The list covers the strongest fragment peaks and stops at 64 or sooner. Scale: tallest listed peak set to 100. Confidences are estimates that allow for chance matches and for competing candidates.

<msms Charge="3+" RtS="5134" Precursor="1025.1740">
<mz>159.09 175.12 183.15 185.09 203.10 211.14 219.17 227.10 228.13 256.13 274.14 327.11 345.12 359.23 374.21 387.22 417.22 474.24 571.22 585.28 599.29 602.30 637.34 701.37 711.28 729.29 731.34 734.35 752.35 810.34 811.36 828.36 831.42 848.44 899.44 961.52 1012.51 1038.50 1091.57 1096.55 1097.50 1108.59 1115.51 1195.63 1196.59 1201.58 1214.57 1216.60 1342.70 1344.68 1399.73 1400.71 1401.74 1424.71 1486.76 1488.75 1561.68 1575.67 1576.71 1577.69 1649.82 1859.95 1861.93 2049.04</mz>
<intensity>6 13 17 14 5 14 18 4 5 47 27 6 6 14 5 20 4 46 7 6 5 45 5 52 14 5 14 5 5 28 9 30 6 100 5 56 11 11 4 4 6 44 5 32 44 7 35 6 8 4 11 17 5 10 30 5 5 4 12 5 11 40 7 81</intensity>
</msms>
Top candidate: TTAIPSC[Carbamidomethyl]PEGTVPLYSGFSFLFVQGNQR
Posterior probability: 99%
Share of listed intensity explained: 70% | Measured neutral mass: 3072.500 Da | Peptide ends: one end was not made by the enzyme | Residues the ladder does not order: P5-C7, P8-T11, P13-L14, N26-Q27
Peak assignments:
ion	m/z
y1	175.12
int IP-CO	183.15
b2-H2O	185.09
b2	203.10
int IP	211.14
int PE	227.10
int VQ	228.13
b3-H2O	256.13
b3	274.14
int PSC[Carbamidomethyl]-H2O	327.11
int PSC[Carbamidomethyl]	345.12
a4	359.23
int PLY	374.21
b4	387.22
y3	417.22
y4	474.24
int PSC[Carbamidomethyl]PE	571.22
y5-NH3	585.28
y5	602.30
y6	701.37
b7	731.34
y7-NH3	831.42
y7	848.44
y8	961.52
y9-NH3	1091.57
b11-H2O	1097.50
y9	1108.59
b11	1115.51
y10	1195.63
b12	1214.57
y11	1342.70
y12	1399.73
y25 2+	1400.71
b14	1424.71
y13	1486.76
y14	1649.82
y16	1859.95

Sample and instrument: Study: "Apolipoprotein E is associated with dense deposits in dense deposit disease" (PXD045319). Sample origin: Homo sapiens. The sample: material: laser-microdissected glomeruli (FFPE kidney biopsy); clinical group: C3 glomerulonephritis. Protein digestion was performed with trypsin.